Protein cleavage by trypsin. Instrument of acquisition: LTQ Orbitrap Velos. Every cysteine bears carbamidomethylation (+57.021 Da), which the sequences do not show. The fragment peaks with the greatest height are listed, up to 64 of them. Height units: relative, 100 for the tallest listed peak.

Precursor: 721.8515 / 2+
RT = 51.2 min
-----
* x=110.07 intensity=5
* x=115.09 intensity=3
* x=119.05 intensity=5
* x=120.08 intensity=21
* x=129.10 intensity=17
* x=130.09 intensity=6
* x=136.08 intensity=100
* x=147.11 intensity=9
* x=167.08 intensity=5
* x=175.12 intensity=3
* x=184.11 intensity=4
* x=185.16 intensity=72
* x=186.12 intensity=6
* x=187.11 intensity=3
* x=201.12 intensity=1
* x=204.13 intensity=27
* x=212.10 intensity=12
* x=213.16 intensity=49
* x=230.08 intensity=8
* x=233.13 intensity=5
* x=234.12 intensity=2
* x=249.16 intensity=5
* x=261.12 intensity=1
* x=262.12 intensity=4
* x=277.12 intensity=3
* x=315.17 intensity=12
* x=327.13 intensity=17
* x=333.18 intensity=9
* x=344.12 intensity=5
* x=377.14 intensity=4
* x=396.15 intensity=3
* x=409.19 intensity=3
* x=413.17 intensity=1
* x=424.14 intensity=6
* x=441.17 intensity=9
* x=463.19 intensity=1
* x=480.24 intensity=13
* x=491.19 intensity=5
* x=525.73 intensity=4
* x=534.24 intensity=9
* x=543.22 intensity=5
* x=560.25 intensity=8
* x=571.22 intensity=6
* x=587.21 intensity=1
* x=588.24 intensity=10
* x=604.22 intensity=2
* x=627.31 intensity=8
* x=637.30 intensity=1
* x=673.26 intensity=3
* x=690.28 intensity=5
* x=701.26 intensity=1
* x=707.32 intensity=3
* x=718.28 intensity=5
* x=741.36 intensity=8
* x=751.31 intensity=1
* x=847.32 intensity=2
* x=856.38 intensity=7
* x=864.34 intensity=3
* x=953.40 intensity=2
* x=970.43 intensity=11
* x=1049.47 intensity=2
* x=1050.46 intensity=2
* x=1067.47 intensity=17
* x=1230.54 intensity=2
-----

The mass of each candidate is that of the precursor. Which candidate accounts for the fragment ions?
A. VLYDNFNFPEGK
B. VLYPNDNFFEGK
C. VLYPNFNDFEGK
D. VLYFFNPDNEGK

VLYPNDNFFEGK, labeled B. Ion matches (b and y): 7 for A, 12 for B, 10 for C and 7 for D.

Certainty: 99%
Explained peaks: 120.08 (F immonium); 129.10 (y1-H2O); 130.09 (y1-NH3); 136.08 (Y immonium); 147.11 (y1); 184.11 (int(PN-CO)); 185.16 (a2); 186.12 (y2-H2O); 187.11 (y2-NH3); 204.13 (y2); 212.10 (int(PN)); 213.16 (b2); 230.08 (int(ND)); 233.13 (int(YP-CO)); 234.12 (int(NF-CO)); 261.12 (int(YP)); 262.12 (int(NF)); 277.12 (int(FE)); 315.17 (y3-H2O); 327.13 (int(PND)); 333.18 (y3); 344.12 (int(NDN)); 377.14 (int(DNF)); 409.19 (int(NFF)); 441.17 (int(PNDN)); 480.24 (y4); 491.19 (int(NDNF)); 525.73 (y9-NH3^2+); 534.24 (y9^2+); 588.24 (int(PNDNF)); 627.31 (y5); 741.36 (y6); 856.38 (y7); 953.40 (y8-NH3); 970.43 (y8); 1049.47 (y9-H2O); 1050.46 (y9-NH3); 1067.47 (y9); 1230.54 (y10)